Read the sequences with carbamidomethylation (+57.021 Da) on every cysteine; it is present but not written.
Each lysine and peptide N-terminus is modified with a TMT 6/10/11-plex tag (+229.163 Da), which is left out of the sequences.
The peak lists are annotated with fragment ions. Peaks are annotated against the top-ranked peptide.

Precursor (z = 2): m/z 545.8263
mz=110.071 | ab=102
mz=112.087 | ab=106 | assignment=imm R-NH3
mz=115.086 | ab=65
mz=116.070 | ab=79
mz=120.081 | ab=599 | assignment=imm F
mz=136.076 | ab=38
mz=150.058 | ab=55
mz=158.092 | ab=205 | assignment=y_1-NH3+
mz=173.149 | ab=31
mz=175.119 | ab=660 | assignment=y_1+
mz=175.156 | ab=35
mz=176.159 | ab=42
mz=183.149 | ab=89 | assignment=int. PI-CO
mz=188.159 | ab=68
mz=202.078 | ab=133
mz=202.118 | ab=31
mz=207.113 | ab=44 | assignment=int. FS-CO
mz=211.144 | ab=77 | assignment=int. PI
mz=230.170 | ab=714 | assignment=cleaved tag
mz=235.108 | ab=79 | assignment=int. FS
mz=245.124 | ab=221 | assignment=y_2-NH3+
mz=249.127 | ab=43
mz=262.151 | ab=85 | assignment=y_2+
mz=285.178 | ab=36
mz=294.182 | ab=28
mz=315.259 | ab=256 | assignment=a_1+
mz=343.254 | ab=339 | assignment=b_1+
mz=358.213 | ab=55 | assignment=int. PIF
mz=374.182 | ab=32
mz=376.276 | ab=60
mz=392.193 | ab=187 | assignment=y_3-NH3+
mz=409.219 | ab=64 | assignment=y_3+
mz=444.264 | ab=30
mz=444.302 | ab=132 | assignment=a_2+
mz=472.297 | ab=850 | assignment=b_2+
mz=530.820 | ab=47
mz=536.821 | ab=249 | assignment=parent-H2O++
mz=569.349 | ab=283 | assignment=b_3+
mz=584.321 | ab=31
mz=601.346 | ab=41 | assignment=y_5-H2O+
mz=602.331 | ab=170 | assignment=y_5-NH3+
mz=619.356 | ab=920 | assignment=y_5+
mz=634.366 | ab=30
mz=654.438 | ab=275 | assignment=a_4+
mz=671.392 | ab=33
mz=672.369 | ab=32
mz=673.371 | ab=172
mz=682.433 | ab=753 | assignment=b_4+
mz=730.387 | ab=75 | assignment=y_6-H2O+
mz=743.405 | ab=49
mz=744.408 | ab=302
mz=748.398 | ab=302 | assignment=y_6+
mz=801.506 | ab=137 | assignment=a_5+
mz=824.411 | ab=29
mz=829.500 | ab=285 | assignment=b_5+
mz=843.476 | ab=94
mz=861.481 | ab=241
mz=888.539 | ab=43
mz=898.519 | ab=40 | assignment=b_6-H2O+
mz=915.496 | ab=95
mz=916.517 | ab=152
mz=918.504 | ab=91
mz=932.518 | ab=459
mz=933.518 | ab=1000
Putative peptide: IEPIFSR, probability 99%
Theoretical neutral mass: 1089.6385 Da; Explained intensity: 69%

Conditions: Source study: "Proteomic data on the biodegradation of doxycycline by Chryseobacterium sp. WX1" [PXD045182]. Species of origin: Chryseobacterium sp. P567. Sample conditions: strain: WX1; material: cells; time: 24 h; medium: doxycycline degradation medium. Protease: trypsin. How were the spectra acquired? On Orbitrap Exploris 480, using HCD.